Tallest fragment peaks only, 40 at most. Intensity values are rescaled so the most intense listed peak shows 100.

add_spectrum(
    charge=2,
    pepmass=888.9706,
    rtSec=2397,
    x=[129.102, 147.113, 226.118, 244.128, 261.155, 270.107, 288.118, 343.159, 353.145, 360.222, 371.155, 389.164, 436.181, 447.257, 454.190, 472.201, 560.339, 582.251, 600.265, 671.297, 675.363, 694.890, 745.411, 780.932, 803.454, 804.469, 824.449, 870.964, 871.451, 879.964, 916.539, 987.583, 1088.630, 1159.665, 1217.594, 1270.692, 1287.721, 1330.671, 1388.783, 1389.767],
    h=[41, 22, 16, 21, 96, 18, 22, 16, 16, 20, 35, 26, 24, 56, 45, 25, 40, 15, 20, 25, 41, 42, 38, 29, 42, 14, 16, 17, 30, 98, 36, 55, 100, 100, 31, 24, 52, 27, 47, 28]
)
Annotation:
y1-H2O	129.102
y1	147.113
y2-NH3	244.128
y2	261.155
b3-H2O	270.107
b3	288.118
y3	360.222
b4-H2O	371.155
b4	389.164
y4	447.257
b5-H2O	472.201
y5	560.339
b6-H2O	600.265
b7-H2O	671.297
y6	675.363
y13^2+	694.890
y14^2+	745.411
y15^2+	780.932
y7	803.454
y16^2+	824.449
precursor-H2O^2+	879.964
y8	916.539
y9	987.583
y10	1088.630
y11	1159.665
b12	1217.594
y12-NH3	1270.692
y12	1287.721
b13	1330.671
y13	1388.783
ID: ESATTQATALKDISVNK [99%]
Modifications: none | Formula: C74H129N21O29 | Backbone bonds with an ion: 16 of 16 | Precursor neutral mass: 1775.927 Da | Residues whose order the peaks leave open: none

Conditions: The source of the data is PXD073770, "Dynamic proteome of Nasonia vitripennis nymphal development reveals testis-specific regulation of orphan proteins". The sample was sourced from Nasonia vitripennis. Proteolysis was carried out with trypsin. Spectra were acquired on Q Exactive HF.